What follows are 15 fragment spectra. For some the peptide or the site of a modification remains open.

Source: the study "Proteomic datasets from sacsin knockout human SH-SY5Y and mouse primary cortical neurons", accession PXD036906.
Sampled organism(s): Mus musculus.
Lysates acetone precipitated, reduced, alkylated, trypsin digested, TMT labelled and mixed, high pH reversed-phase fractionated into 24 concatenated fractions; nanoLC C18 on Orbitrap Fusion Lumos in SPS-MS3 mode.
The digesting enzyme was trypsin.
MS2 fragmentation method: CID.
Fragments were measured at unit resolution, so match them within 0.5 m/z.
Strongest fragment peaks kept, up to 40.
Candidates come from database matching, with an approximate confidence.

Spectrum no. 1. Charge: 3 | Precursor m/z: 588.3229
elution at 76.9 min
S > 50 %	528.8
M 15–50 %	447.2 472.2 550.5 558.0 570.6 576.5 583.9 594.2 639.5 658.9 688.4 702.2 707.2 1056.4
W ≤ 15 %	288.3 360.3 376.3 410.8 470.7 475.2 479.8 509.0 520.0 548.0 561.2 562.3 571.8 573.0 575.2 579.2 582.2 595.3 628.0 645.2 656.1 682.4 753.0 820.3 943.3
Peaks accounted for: {"y3": 360.3, "y7++": 410.8, "y4": 447.2, "b7++": 472.2, "b8-H2O++": 520.0, "b8++": 528.8, "b3": 561.2, "b9-H2O++": 576.5, "prec-H2O+++": 582.2, "y5": 594.2, "y5 isotope": 595.3, "b10++": 658.9, "b11++": 702.2, "y6": 707.2, "y7": 820.3, "b7": 943.3, "b8": 1056.4}
Sequence: [+229.1629]-TTEPN[+0.9840]GLLLFSQGR - 0.85 or another sequence or form - 0.15
Stretches of unproven order: T1-E3, P4-L7, Q12-R14

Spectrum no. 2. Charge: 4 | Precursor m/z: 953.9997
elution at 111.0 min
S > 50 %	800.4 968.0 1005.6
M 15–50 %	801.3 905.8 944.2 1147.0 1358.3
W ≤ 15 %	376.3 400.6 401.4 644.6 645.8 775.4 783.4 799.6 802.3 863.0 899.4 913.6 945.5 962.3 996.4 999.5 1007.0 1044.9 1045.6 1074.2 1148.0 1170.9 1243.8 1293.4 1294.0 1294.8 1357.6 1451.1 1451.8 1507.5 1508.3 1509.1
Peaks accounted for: {"y1": 376.3, "y5-NH3": 783.4, "y5": 800.4, "y5 isotope": 801.3, "y12++": 863.0, "y6": 913.6, "b6-NH3 or b12++": 944.2, "b17++": 1243.8, "b18++": 1293.4, "b19++": 1357.6, "b21++": 1507.5}
Sequence: [+229.1629]-EVDEQMLN[+0.9840]VQNK[+229.1629]NSSYFVEWIPNNVK[+229.1629] - 0.25 or [+229.1629]-EVDEQMLNVQN[+0.9840]K[+229.1629]NSSYFVEWIPNNVK[+229.1629] - 0.20 or [+229.1629]-EVDEQMLNVQNK[+229.1629]N[+0.9840]SSYFVEWIPNNVK[+229.1629] - 0.15 or [+229.1629]-EVDEQ[+0.9840]MLNVQNK[+229.1629]NSSYFVEWIPNNVK[+229.1629] - 0.10 or another sequence or form - 0.30

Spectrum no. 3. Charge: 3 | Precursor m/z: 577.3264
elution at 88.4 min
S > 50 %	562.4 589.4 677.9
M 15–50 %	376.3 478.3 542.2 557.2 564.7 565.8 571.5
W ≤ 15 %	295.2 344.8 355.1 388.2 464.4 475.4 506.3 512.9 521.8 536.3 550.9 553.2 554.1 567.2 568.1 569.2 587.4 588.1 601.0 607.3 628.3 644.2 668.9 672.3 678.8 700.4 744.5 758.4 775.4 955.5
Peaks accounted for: {"y3++": 295.2, "y4++": 344.8, "y1": 376.3, "y5++": 388.2, "y2": 475.4, "b6++": 478.3, "b7-H2O++": 512.9, "b7++": 521.8, "b3": 557.2, "b8-H2O++": 562.4, "y8++": 587.4, "y3": 589.4, "b9++": 628.3, "y9++": 644.2, "b10-H2O++": 668.9, "b10++": 677.9, "y5-NH3": 758.4, "y5": 775.4, "b6": 955.5}
Sequence: [+229.1629]-NVNPN[+0.9840]WSVNVK[+229.1629] - 0.90
Stretches of unproven order: N1-V2, P4-W6

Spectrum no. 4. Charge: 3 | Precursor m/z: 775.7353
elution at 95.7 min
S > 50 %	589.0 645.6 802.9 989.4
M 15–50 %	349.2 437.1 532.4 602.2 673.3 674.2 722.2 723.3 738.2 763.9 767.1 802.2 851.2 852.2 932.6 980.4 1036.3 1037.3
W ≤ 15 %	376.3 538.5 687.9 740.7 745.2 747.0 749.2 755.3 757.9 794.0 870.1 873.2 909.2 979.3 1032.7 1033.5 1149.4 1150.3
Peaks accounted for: {"y3": 349.2, "b9++": 589.0, "b4": 602.2, "b10++": 645.6, "b5": 673.3, "y6": 722.2, "b12++": 738.2, "b6 or b13++": 802.2, "y7": 851.2, "y7 isotope": 852.2, "b7": 873.2, "b15++": 932.6, "y8": 979.3, "b16++": 989.4, "b17++": 1032.7, "y9": 1036.3, "y10": 1149.4, "y10 isotope": 1150.3}
Sequence: [+229.1629]-DASVAEAW[+3.9949]LLGQEPYLSSR - 0.90
Stretches of unproven order: D1-V4, E6-A7, W8-L9, P14-Y15, S18-R19

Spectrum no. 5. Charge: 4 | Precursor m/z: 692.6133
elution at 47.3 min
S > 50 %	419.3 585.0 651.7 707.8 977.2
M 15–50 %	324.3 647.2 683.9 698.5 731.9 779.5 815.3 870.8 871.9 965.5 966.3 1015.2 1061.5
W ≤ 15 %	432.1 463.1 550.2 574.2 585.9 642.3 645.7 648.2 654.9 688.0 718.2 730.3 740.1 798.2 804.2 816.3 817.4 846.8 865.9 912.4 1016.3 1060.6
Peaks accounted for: {"y4++": 324.3, "b2": 432.1, "y2": 463.1, "y3": 550.2, "b4": 574.2, "y13+++": 585.0, "y11-H2O++": 645.7, "y4": 647.2, "y4 isotope": 648.2, "y11++": 654.9, "prec-H2O++++": 688.0, "y5": 718.2, "b11++": 730.3, "y18+++": 731.9, "y6": 815.3, "y6 isotope": 816.3, "b14++": 865.9, "y7": 966.3, "b16++": 977.2, "b18++": 1061.5}
Sequence: [+229.1629]-SDAAPAASDSK[+229.1629]PSSAEPAPSSK[+229.1629] with a sodium ion in place of a proton (+21.982 Da); the site is not settled - 0.90

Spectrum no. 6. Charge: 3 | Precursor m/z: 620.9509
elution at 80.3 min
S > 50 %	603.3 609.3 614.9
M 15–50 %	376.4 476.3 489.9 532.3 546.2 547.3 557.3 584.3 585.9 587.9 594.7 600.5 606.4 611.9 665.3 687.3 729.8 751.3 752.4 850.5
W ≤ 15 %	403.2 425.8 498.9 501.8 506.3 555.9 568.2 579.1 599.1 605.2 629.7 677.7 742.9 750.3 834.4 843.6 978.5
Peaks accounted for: {"y3": 403.2, "b7++": 476.3, "y8++": 506.3, "y4": 532.3, "b8-H2O++": 547.3, "y9++": 587.9, "y5": 603.3, "prec-H2O+++": 614.9, "b9++": 629.7, "b10++": 665.3, "b5": 687.3, "b11++": 729.8, "y6": 750.3, "b6": 850.5}
Sequence: [+229.1629]-N[+0.9840]DGGIYTC[+57.0215]FAENNR - 0.85 or another sequence or form - 0.15
Stretches of unproven order: N1-I5, N12-R14

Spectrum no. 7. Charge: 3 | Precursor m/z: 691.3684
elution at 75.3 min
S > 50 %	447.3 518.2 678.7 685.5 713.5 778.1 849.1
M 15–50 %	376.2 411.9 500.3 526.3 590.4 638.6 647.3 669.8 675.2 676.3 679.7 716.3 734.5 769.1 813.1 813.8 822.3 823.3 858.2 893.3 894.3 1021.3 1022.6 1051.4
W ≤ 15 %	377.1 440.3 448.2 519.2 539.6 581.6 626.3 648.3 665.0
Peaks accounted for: {"y1": 376.2, "y2": 447.3, "y2 isotope": 448.2, "y3-H2O": 500.3, "y3": 518.2, "y3 isotope": 519.2, "y8++": 526.3, "b8++": 539.6, "y9++": 590.4, "y10++": 626.3, "y4": 647.3, "y4 isotope": 648.3, "b10++": 669.8, "b4": 675.2, "b4 isotope": 676.3, "prec-H2O+++": 685.5, "b11++": 713.5, "y5-H2O": 716.3, "b12++": 778.1, "b13++": 813.8, "b5": 822.3, "b5 isotope": 823.3, "b14++": 849.1, "b6": 893.3, "b7": 1021.3, "y8": 1051.4}
Sequence: [+229.1629]-FNALFAQGN[-17.0265]YSEAAK[+229.1629] - 0.70 or another sequence or form - 0.30

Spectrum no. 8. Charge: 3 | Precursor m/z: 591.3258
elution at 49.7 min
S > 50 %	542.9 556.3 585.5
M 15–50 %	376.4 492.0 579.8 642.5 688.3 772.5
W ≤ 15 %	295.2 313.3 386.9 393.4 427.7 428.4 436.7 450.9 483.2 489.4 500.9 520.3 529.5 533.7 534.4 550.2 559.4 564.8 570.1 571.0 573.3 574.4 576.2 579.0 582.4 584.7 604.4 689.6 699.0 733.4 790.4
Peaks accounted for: {"y1": 376.4, "b6++": 393.4, "b7++": 427.7, "y2": 489.4, "b8++": 492.0, "b9++": 520.3, "y8++": 542.9, "b4-H2O": 556.3, "b4": 574.4, "prec-H2O+++": 585.5, "y3": 604.4, "b11++": 642.5, "b5": 688.3, "b12++": 699.0, "y4": 733.4, "y5-H2O": 772.5, "y5": 790.4}
Sequence: [+229.1629]-AATTNPS[-18.0106]QGEDLK[+229.1629] - 0.70 or [+229.1629]-AATTNPSQGE[-18.0106]DLK[+229.1629] - 0.10 or another sequence or form - 0.20

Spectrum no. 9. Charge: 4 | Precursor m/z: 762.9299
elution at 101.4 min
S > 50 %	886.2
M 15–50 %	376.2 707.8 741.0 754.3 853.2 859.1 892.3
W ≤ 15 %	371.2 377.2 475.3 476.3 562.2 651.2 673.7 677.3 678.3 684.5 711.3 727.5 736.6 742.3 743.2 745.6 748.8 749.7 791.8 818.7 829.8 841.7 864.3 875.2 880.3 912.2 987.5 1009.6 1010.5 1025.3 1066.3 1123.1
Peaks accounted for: {"y1": 376.2, "y1 isotope": 377.2, "y2": 475.3, "y2 isotope": 476.3, "y3": 562.2, "y4": 677.3, "y4 isotope": 678.3, "b11++": 707.8, "y11-H2O++": 745.6, "y11++": 754.3, "y12++": 818.7, "y13++": 875.2, "y15-H2O++": 987.5, "b16++": 1009.6, "b17++": 1066.3}
Sequence: [+229.1629]-IITITGTQDQIQNAQYLLQN[+0.9840]SVK[+229.1629] - 0.60 or [+229.1629]-IITITGTQDQIQN[+0.9840]AQYLLQNSVK[+229.1629] - 0.15 or another sequence or form - 0.25

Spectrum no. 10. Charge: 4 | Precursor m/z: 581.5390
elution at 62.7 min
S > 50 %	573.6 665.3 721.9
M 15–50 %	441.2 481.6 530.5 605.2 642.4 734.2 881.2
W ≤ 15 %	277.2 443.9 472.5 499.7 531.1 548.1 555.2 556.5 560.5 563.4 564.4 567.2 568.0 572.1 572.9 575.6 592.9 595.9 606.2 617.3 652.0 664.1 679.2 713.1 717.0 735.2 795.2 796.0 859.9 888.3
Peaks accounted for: {"y7++": 441.2, "y4-NH3": 531.1, "y4": 548.1, "y5": 605.2, "y5 isotope": 606.2, "b9++": 665.3, "b10++": 721.9, "y6": 734.2, "b11++": 795.2, "b12++": 859.9, "y7": 881.2, "b13++": 888.3}
Sequence: [+229.1629]-NH[+57.0215]QSVAEYNIFEGMELR - 0.65 or [+229.1629]-NHQSVAE[+57.0215]YNIFEGMELR - 0.10 or another sequence or form - 0.25

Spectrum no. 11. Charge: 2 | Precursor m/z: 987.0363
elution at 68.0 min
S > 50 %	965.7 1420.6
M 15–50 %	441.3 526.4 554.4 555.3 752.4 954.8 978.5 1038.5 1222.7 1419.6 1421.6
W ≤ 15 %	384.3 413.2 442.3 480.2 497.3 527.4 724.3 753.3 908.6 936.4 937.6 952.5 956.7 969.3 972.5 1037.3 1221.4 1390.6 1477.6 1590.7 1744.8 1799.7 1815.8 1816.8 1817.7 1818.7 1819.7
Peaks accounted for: {"b2": 384.3, "a3": 413.2, "b3": 441.3, "y5-NH3": 480.2, "y5": 497.3, "a4": 526.4, "b4": 554.4, "b4 isotope": 555.3, "a6": 724.3, "b6": 752.4, "b6 isotope": 753.3, "a8": 908.6, "b8": 936.4, "y11": 1037.3, "y13": 1221.4, "y15": 1419.6}
Sequence: [+229.1629]-PGGLPTPSPGPTTSPGPAR - 0.90
Stretches of unproven order: P1-G2, P5-T6, P7-S8, P9-S14, P15-R19

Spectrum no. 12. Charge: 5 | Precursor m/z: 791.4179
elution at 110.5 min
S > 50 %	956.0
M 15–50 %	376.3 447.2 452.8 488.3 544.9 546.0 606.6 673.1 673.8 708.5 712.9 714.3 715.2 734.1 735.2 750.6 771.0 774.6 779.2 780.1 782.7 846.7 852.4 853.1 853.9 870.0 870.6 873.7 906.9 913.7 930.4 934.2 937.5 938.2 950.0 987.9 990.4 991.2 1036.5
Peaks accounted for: {"y1": 376.3, "y2": 447.2, "b2-NH3 or b8++": 488.3, "b9++": 544.9, "y10++": 715.2, "y18+++": 774.6, "y20+++": 846.7, "y12++": 853.1, "b16++": 934.2, "y14++": 938.2, "y23+++": 956.0, "y26+++": 1036.5}
Sequence: [+229.1629]-FQSAAIGALQEASEAYLVGLFEDTNLC[+57.0215]AIH[+57.0215]AK[+229.1629] - 0.30 or another sequence or form - 0.70

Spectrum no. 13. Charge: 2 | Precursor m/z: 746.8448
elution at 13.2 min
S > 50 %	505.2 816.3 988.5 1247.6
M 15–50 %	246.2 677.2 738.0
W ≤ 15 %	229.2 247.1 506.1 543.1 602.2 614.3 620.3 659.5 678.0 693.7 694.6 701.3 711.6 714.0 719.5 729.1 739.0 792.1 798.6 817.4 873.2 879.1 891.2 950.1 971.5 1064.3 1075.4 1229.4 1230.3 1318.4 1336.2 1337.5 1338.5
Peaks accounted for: {"y2": 246.2, "y5": 505.2, "y5 isotope": 506.1, "b3": 543.1, "y6-H2O": 602.2, "b4": 614.3, "y7": 677.2, "y7 isotope": 678.0, "b5": 701.3, "prec-H2O++": 738.0, "b6": 816.3, "b6 isotope": 817.4, "b7": 873.2, "b8": 988.5, "b9": 1075.4, "b11-NH3": 1230.3, "b11": 1247.6, "b12": 1318.4}
Sequence: [+229.1629]-AQNASDGN[+0.9840]SGDAR - 0.99
Stretches of unproven order: A1-N3, G10-D11

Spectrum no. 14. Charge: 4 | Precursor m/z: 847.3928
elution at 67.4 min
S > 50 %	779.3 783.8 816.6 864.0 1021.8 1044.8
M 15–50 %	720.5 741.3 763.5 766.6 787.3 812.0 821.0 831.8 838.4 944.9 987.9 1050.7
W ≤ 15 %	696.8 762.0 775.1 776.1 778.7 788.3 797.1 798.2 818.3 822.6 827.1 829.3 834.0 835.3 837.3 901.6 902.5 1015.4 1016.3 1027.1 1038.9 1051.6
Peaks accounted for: {"b15+++": 720.5, "y14++": 763.5, "b17+++": 787.3, "y7": 797.1, "y7 isotope": 798.2, "y15-H2O++": 812.0, "y15++ or b18+++": 821.0, "b19+++": 864.0, "b20+++": 902.5, "b21+++": 944.9, "b23+++": 1021.8, "b14++": 1044.8, "b24+++": 1050.7}
Sequence: [+229.1629]-SEEK[+229.1629]PETVEEEDRAAEATEDQETSMS as its M+1 isotope - 0.55 or another sequence or form - 0.45

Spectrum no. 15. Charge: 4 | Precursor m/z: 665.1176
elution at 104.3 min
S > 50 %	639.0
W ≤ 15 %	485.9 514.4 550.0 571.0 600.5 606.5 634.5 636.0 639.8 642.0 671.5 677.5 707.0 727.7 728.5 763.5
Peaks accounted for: {"y6": 600.5, "b12++": 642.0, "b13++": 677.5}
Sequence: [+229.1629]-DLSAAGIGLLAAATQSLSM[+57.0215]PASLGR - 0.35 or another sequence or form - 0.65